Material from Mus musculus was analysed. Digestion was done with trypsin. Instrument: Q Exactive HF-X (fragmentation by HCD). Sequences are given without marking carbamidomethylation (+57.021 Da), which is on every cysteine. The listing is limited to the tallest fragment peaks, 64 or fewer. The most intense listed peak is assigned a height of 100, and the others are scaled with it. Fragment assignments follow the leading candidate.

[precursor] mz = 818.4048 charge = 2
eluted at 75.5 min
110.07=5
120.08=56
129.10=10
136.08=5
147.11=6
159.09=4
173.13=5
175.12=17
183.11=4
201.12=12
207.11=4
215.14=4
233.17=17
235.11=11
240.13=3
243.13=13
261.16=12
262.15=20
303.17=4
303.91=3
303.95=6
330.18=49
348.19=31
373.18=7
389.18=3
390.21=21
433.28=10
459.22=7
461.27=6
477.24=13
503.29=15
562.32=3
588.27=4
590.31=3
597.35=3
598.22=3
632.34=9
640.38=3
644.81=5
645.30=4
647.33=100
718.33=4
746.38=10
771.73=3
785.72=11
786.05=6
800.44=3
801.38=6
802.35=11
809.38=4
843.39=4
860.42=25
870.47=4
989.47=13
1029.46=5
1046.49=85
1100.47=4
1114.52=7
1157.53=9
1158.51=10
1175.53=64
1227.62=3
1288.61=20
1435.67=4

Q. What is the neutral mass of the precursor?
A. 1634.795 Da. Working: subtract the proton mass 1.00728 from the m/z, then multiply by 2.

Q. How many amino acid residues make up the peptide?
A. Length: 14 residues.

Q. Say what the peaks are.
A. imm(F) = 120.08; a(2) = 173.13; y(1) = 175.12; b(2)-18 = 183.11; b(2) = 201.12; SF-28 internal = 207.11; LE-28 internal = 215.14; FL-28 internal = 233.17; SF internal = 235.11; LE internal = 243.13; FL internal = 261.16; y(2) = 262.15; b(3)-18 = 330.18; b(3) = 348.19; y(3)-17 = 373.18; y(3) = 390.21; a(4) = 433.28; b(4) = 461.27; SFLE internal = 477.24; y(4) = 503.29; a(5) = 562.32; y(10)^2 = 588.27; b(5) = 590.31; y(5) = 632.34; y(11)^2 = 644.81; y(6) = 746.38; y(7)-17 = 843.39; y(7) = 860.42; y(8) = 989.47; y(9)-17 = 1029.46; y(9) = 1046.49; y(10)-18 = 1157.53; y(10)-17 = 1158.51; y(10) = 1175.53; y(11) = 1288.61

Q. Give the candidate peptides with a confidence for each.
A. ISFLEGENNELQSR
Confidence: firm, 99%